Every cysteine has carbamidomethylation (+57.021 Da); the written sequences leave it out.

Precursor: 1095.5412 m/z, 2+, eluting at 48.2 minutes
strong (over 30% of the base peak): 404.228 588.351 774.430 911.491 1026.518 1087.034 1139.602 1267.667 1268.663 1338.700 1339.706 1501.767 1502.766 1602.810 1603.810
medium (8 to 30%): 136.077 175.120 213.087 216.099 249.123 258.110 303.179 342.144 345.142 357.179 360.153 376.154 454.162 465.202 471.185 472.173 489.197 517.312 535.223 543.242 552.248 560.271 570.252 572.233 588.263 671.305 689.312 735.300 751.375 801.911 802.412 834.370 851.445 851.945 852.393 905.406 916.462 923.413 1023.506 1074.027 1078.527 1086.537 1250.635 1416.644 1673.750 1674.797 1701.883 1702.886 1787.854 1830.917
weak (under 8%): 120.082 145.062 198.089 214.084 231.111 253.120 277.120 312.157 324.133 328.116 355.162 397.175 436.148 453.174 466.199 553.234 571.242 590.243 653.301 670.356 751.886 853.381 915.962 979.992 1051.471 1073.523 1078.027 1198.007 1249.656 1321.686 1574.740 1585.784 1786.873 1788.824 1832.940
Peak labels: 175.120: y1+, 303.179: y2+, 404.228: y3+, 517.312: y4+, 588.351: y5+, 774.430: y6+, 911.491: y7+, 1026.518: y8+, 1139.602: y9+, 1267.667: y10+, 1338.700: y11+, 1501.767: y12+, 751.375: y12++, 1602.810: y13+, 801.911: y13++, 1701.883: y14+, 851.445: y14++, 1830.917: y15+, 915.962: y15++, 979.992: y16++, 1023.506: y17++, 145.062: b2+, 360.153: b4+, 489.197: b5+, 588.263: b6+, 689.312: b7+, 923.413: b9+, 1051.471: b10+, 1416.644: b13+, 1673.750: b15+, 1249.656: y10-H2O+, 1250.635: y10-NH3+, 1321.686: y11-NH3+, 1585.784: y13-NH3+, 214.084: b3-H2O+, 342.144: b4-H2O+, 471.185: b5-H2O+, 472.173: b5-NH3+, 570.252: b6-H2O+, 571.242: b6-NH3+, 671.305: b7-H2O+, 834.370: b8-H2O+, 905.406: b9-H2O+, 560.271: a6+, 1086.537: p-H2O++, 1087.034: p-NH3++, 198.089: int(SQ-H2O), 216.099: int(SQ), 258.110: int(QE), 345.142: int(SQE), 357.179: int(QEV), 136.077: Y immonium, 802.412: y13++ 13C, 851.945: y14++ 13C, 1268.663: y10+ 13C, 1339.706: y11+ 13C, 1502.766: y12+ 13C, 1603.810: y13+ 13C, 1702.886: y14+ 13C
ID: GSSQEVTYAQLDHWALTQR
Confidence: 99%
Modified residues: none
Molecular formula: C95H144N28O32
Share of listed intensity explained: 83%
Cleavages seen: 17 of 18
Species: Homo sapiens
Neutral mass: 2189.068 Da
Order not shown by the fragments: G1-S2

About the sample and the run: The origin of the sample is Homo sapiens. The fragments were produced by HCD.